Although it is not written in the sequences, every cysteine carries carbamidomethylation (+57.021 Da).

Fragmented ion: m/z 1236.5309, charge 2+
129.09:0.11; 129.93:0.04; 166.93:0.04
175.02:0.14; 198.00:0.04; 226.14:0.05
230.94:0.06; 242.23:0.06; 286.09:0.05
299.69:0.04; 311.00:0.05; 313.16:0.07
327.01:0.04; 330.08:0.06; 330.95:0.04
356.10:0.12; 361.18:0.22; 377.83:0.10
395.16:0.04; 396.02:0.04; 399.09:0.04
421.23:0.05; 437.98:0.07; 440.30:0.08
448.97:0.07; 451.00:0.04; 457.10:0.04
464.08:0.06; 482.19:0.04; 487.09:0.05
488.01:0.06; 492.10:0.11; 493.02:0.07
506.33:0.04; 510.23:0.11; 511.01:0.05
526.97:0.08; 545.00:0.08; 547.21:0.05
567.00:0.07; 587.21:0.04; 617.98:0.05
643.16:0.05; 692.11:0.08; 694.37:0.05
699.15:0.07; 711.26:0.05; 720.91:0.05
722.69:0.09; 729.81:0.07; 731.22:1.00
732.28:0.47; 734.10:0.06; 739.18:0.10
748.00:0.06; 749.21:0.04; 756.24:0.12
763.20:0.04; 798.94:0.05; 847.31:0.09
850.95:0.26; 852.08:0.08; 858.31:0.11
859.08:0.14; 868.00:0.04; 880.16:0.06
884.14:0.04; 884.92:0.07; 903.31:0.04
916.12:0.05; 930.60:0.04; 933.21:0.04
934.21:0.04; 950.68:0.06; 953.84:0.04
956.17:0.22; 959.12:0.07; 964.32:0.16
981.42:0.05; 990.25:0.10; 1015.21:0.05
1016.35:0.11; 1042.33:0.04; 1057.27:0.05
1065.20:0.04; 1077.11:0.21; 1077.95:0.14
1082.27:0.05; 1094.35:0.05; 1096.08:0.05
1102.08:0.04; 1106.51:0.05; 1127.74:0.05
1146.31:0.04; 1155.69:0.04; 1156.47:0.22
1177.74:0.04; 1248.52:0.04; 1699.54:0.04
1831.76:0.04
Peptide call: GNASTNPNPDNGQQSSGDPSWWR
Confidence: 99%
PTMs: none; Calculated mass: 2471.0486 Da; Backbone bonds with an ion: 11 of 22; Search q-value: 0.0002; Source protein: U1 small nuclear ribonucleoprotein 70 kDa (snRNP-U1-70K, P17133); Location: 425-447; Neutral mass: 2471.047 Da
Peak identities: {"y1": 175.02, "b3-NH3": 226.14, "b4-NH3": 313.16, "b4": 330.08, "y2": 361.18, "b6-H2O": 526.97, "b6": 545.00, "y3": 547.21, "y5": 731.22, "y5 iso1": 732.28, "b8-NH3": 739.18, "b8": 756.24, "y15²⁺": 859.08, "y7": 903.31, "y17²⁺": 964.32, "y8": 990.25, "b11-NH3": 1065.20, "y9": 1077.11, "y9 iso1": 1077.95, "b11": 1082.27, "y15-NH3": 1699.54}

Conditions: Species listed for the study: Drosophila melanogaster and Homo sapiens. Conditions of this sample: strain: S2. The protein sample was treated with trypsin for digestion. MS used: Orbitrap Fusion. The fragment scans are low resolution (about ±0.5 m/z).